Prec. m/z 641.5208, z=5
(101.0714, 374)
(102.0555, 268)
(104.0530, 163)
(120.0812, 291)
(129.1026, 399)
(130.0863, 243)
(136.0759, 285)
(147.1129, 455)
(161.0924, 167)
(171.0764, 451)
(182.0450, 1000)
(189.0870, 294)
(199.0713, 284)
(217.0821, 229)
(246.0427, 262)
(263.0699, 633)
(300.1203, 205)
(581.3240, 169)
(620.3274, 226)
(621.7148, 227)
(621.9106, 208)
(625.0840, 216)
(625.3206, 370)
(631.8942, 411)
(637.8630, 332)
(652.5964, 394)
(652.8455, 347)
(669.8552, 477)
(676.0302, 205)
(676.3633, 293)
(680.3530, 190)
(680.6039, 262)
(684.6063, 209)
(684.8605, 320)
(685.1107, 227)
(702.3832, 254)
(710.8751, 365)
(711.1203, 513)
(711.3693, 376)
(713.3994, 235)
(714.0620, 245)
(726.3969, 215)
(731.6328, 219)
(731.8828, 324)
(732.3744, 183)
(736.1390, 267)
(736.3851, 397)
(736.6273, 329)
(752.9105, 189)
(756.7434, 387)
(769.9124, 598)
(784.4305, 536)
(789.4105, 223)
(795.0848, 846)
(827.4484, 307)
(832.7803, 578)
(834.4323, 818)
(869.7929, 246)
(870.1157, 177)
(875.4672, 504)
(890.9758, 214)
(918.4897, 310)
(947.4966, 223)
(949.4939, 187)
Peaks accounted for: 147.1129: y1 +K | 581.3240: y10²⁺ | 637.8630: y11²⁺ +I | 702.3832: y12²⁺ +E | 752.9105: y13²⁺ +T | 676.0302: y17³⁺ | 756.7434: y19³⁺ +EI | 795.0848: y20³⁺ +D | 832.7803: y21³⁺ +L | 875.4672: y22³⁺ +Q | 947.4966: y24³⁺ +SE | 263.0699: b2 +DM(+15.99) | 129.1026: y1-H2O | 130.0863: y1-NH3 | 199.0713: b2-CH4SO | 300.1203: b3-CH4SO | 101.0714: imm. Q | 102.0555: imm. E | 104.0530: imm. M | 120.0812: imm. F | 676.3633: y17³⁺+i
Proposed peptides:
#1 DM(+15.99)TSEQLDEILRDHTEIVFARTSPQQK 0.99
Mods: oxidation on M2
Monoisotopic mass: 3202.5565 Da
Precursor mass error: +3.5 ppm
Taxon: Mus musculus

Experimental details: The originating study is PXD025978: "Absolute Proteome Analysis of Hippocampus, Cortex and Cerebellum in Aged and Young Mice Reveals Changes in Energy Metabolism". Sample origin: Mus musculus. enzyme=trypsin. Acquisition: HCD on Q Exactive HF.